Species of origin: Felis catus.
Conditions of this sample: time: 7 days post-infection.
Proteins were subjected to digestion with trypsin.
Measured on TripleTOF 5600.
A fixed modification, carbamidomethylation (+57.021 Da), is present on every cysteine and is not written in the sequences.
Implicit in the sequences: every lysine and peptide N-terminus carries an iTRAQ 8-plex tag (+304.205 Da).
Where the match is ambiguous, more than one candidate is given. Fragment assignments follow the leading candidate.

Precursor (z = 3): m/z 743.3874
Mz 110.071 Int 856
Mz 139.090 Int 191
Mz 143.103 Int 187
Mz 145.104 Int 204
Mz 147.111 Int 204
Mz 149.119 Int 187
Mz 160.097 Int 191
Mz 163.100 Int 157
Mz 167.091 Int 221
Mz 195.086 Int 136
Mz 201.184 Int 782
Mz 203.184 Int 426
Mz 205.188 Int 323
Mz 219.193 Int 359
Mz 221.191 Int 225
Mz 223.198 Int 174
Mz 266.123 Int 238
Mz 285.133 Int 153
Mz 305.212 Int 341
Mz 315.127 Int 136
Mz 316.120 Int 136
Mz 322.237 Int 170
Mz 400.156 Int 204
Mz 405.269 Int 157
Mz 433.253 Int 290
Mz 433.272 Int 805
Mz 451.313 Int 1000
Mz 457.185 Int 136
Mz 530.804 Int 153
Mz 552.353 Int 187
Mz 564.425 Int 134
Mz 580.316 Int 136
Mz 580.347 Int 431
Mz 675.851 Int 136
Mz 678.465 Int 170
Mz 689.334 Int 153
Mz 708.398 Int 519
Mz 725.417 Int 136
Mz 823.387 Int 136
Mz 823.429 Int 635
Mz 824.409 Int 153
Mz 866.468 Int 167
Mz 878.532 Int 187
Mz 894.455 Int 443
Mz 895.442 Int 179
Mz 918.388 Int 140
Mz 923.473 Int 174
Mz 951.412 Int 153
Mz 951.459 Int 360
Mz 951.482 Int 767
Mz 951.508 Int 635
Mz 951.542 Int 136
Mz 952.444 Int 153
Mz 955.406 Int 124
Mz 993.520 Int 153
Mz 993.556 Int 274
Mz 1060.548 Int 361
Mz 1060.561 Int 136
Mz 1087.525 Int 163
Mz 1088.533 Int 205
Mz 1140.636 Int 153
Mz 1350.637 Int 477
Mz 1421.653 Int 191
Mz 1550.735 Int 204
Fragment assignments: y1 451.31, y5 878.53, y6 993.56, y7 1140.64, b1 433.27, b2 580.35, b3 708.40, b4 823.43, b5 894.46, b6 951.48, b7 1088.53, b9 1350.64, b10 1421.65, b11 1550.74, a1 405.27, a2 552.35, a5 866.47, a7 1060.55, internal-GH 195.09, internal-AGH 266.12, internal-HF 285.13, internal-GHFD 457.19, Imm-H 110.07, tag ion 305.21
Best candidate: QFQDAGHFDAENIK (99%)
Monoisotopic mass: 2227.1483 Da
Backbone bonds with an ion: 12 of 13
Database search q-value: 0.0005
Protein match: Spectrin alpha, non-erythrocytic 1 (SPTAN1, A0ABI8AFI9)
Position in protein: 743-756
Species: Felis catus
Order taken from the database: N12-I13